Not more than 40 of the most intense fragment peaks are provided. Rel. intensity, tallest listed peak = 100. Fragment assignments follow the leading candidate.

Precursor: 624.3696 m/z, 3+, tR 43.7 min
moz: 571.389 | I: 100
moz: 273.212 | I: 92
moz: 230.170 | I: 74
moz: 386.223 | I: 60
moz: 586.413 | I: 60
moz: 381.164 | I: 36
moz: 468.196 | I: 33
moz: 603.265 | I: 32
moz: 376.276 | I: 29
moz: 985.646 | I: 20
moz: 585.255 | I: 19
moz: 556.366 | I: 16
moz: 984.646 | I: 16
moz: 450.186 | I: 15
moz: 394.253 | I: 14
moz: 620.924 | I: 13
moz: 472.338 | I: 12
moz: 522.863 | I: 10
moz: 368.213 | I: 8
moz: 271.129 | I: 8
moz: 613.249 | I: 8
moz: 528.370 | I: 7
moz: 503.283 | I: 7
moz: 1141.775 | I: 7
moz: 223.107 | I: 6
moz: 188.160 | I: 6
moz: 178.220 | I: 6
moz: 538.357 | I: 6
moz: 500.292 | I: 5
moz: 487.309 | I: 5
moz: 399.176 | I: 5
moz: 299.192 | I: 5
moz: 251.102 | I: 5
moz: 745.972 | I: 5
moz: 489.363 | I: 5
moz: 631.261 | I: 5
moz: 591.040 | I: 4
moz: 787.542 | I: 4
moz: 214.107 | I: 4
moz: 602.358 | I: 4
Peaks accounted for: y1 +K[+229.1629] = 376.276, y2 +I = 489.363, y3 +P = 586.413, y4 2+ +K[+229.1629] = 472.338, y5 2+ +T = 522.863, y6 +P = 1141.775, y6 2+ = 571.389, y7 2+ +V = 620.924, y9 2+ +SY = 745.972, b1 +[+229.1629]-C[+47.9847] = 381.164, b2 +S = 468.196, b3 +Y = 631.261, b2-H2O = 450.186, b3-H2O = 613.249, a3 = 603.265, SY-CO internal = 223.107, SY internal = 251.102, PTK[+229.1629]-H2O internal = 538.357, PTK[+229.1629] internal = 556.366, whole tag = 230.170
Shortlist:
1. [+229.1629]-C[+47.9847]SYVPTK[+229.1629]PIK[+229.1629]	90%
Modifications: a TMT 6/10/11-plex tag on the N-terminus, trioxidation on C1, a TMT 6/10/11-plex tag on K7 and a TMT 6/10/11-plex tag on K10; Formula: C76[13C]12H146N15[15N]3O23S; Calculated monoisotopic mass: 1870.0843 Da; Mass error: +1.4 ppm; Cleavages seen: 9 of 9; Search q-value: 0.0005; From protein: Filamin-C (Flnc, Q8VHX6); Organism: Mus musculus; Observed mass: 1870.087 Da; Residues whose order the peaks leave open: none

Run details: The sample was prepared from Mus musculus. Whole muscle lysed, acto-myosin removed by precipitation, trypsin digest, isobaric TMT labelling, pooled and fractionated by high pH reverse phase; nano UPLC C18 on Orbitrap with HCD and EThcD fragmentation. Conditions of this sample: run type: fraction series; material: tibialis anterior muscle. Protease for the digest: trypsin. Instrument = LTQ Orbitrap Elite; fragmentation = HCD.